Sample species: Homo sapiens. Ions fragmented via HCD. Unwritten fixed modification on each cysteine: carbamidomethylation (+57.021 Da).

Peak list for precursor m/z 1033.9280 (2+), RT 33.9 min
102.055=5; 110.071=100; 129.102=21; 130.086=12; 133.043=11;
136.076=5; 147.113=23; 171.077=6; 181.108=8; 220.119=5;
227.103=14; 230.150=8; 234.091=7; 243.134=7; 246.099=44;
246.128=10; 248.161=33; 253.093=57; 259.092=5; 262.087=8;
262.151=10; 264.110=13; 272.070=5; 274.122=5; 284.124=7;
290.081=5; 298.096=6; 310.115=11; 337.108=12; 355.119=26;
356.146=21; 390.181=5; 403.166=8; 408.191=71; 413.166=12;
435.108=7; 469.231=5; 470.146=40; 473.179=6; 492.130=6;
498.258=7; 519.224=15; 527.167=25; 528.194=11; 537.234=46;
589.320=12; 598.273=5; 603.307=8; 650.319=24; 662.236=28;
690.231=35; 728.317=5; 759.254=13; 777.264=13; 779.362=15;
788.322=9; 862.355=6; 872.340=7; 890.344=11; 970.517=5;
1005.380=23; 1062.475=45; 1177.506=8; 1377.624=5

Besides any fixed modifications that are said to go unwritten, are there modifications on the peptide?
No, there is none to report.

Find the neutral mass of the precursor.
2065.841 Da, the result of (m/z minus 1.00728) times 2.

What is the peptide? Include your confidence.
GCHDGYSLDGPEEIECTK
Estimated confidence: 99%

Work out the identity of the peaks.
147.113 (y1); 248.161 (y2); 408.191 (y3); 537.234 (y4); 650.319 (y5); 779.362 (y6); 1062.475 (y9); 1177.506 (y10); 1377.624 (y12); 355.119 (b3); 470.146 (b4); 527.167 (b5); 690.231 (b6); 777.264 (b7); 890.344 (b8); 1005.380 (b9); 129.102 (y1-H2O); 130.086 (y1-NH3); 230.150 (y2-H2O); 390.181 (y3-H2O); 519.224 (y4-H2O); 337.108 (b3-H2O); 759.254 (b7-H2O); 872.340 (b8-H2O); 662.236 (a6); 862.355 (a8); 227.103 (int PE); 234.091 (int CT-CO); 243.134 (int EI); 253.093 (int HD); 259.092 (int EE); 262.087 (int CT); 272.070 (int EC-H2O); 284.124 (int GPE); 290.081 (int EC); 298.096 (int CH); 310.115 (int HDG); 356.146 (int PEE); 403.166 (int IEC); 413.166 (int GPEE); 469.231 (int PEEI); 473.179 (int HDGY); 598.273 (int PEEIE); 102.055 (immonium E); 110.071 (immonium H); 133.043 (immonium C(cam)); 136.076 (immonium Y)

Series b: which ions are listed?
b3, b4, b5, b6, b7, b8 and b9.

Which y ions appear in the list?
y1, y2, y3, y4, y5, y6, y9, y10 and y12.

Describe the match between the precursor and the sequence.
The mass error is +2.8 ppm, as the calculated m/z is 1033.9251.